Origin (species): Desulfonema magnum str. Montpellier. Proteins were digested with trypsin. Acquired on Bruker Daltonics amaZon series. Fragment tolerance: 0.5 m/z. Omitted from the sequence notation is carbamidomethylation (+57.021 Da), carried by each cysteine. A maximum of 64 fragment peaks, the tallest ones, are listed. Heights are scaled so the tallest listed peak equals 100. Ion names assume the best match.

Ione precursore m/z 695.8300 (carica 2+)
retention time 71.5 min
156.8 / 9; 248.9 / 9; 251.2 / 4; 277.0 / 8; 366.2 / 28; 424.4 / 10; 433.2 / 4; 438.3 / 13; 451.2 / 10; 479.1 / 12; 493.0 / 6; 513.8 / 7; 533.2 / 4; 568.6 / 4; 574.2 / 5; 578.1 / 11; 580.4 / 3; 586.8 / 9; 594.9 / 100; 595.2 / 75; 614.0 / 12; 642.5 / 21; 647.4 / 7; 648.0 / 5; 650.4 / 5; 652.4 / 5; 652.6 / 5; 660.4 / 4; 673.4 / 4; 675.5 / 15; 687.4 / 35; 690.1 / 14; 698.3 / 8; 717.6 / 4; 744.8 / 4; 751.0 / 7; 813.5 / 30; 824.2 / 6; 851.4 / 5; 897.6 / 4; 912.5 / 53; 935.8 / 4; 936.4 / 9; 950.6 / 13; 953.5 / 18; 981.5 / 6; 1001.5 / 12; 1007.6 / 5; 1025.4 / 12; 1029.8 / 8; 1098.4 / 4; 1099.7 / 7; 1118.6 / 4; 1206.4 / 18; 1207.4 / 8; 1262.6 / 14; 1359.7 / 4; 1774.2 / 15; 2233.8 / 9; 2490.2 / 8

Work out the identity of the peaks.
b3 at 366.2; y3 at 438.3; a4 at 451.2; b4 at 479.1; b5 at 578.1; y9^2+ at 594.9; b10-H2O^2+ at 614.0; y10^2+ at 652.4; b6-H2O at 675.5; y5 at 698.3; y6 at 813.5; b7 at 824.2; y7 at 912.5; b8-NH3 at 936.4; b8 at 953.5; y8-H2O at 1007.6; y8 at 1025.4; b9-H2O at 1098.4

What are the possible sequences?
SDYLVDMEYKK (near certain, 99%)

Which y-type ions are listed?
y3, y5, y6, y7, y8, y9 and y10.

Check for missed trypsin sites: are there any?
missed=1; after K10.

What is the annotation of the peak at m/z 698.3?
Identity of m/z 698.3: y5 - the last 5 residues (MEYKK), charge 1+.